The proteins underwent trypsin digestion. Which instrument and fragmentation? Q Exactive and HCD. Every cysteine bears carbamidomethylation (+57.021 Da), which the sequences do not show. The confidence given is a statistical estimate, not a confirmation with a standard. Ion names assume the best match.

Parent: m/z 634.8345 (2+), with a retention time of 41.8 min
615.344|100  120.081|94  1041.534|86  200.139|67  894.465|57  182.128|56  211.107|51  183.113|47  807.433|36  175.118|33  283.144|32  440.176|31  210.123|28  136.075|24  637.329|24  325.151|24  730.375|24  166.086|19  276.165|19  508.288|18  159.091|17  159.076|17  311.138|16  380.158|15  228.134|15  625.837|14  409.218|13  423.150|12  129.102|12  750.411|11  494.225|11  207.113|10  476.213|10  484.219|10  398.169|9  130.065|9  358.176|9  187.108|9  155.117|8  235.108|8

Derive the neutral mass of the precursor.
M = (m/z − 1.00728) × 2 = 1267.654 Da.

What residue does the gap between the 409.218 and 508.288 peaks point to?
Taking the difference yields 99.070, in agreement with valine (V), residue mass 99.068.

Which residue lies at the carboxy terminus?
Arginine [R].

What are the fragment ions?
* 120.08 = immonium F
* 136.08 = immonium Y
* 175.12 = y(1)
* 200.14 = a(2)
* 207.11 = FS-CO internal
* 210.12 = b(2)-H2O
* 211.11 = b(2)-NH3
* 228.13 = b(2)
* 235.11 = FS internal
* 358.18 = b(3)-NH3
* 409.22 = y(3)
* 508.29 = y(4)
* 637.33 = y(5)
* 750.41 = y(6)
* 807.43 = y(7)
* 894.47 = y(8)
* 1041.53 = y(9)

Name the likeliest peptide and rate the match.
QVFSGLEVAYR
Estimated confidence: 0.99
Runners-up: n/a

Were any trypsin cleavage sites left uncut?
None were missed.

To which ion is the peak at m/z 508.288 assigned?
It is y(4) at m/z 508.288: the last 4 residues (VAYR), charge 1+.

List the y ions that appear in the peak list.
y1, y3, y4, y5, y6, y7, y8 and y9.